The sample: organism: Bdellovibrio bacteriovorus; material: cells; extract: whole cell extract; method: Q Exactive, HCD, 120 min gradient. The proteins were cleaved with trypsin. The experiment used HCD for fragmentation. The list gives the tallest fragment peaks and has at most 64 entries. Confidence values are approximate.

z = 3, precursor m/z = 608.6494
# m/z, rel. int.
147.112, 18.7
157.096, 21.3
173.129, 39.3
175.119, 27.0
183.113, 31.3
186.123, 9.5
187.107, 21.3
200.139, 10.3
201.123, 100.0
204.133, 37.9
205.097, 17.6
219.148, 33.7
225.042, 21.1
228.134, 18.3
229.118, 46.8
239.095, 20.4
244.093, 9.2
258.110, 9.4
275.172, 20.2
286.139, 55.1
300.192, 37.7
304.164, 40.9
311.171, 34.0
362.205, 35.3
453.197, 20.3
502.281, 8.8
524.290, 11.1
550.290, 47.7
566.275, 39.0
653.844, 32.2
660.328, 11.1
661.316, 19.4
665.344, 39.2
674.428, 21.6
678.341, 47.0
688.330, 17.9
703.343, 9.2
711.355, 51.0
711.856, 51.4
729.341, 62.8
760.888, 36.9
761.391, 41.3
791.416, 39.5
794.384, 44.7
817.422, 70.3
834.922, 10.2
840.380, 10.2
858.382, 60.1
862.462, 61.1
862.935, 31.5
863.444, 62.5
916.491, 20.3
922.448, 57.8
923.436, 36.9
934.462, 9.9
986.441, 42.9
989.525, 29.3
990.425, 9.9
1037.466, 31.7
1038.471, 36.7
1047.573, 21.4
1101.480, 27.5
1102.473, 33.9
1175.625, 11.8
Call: VGFVDMQK[+57.0215]AIQSTSAGK
Probability correct: 90%
Close rivals: none
PTMs: carbamidomethylation on K8; Chemical formula: C78H130N22O26S; Theoretical neutral mass: 1822.9247 Da; Bonds covered: 15 of 16; Taxon: Bdellovibrio bacteriovorus
Peaks accounted for: 147.11 y(1); 157.10 b(2); 186.12 y(2)-H2O; 187.11 y(2)-NH3; 204.13 y(2); 275.17 y(3); 304.16 b(3); 362.21 y(4); 524.29 y(10) 2+; 550.29 y(6); 653.84 y(12) 2+; 660.33 y(7)-H2O; 661.32 y(7)-NH3; 678.34 y(7); 711.36 y(13) 2+; 711.86 y(13) 2+ iso1; 760.89 y(14) 2+; 761.39 y(14) 2+ iso1; 791.42 y(8); 862.46 y(9); 862.94 y(16) 2+; 863.44 y(16) 2+ iso1; 1047.57 y(10); 1175.63 y(11)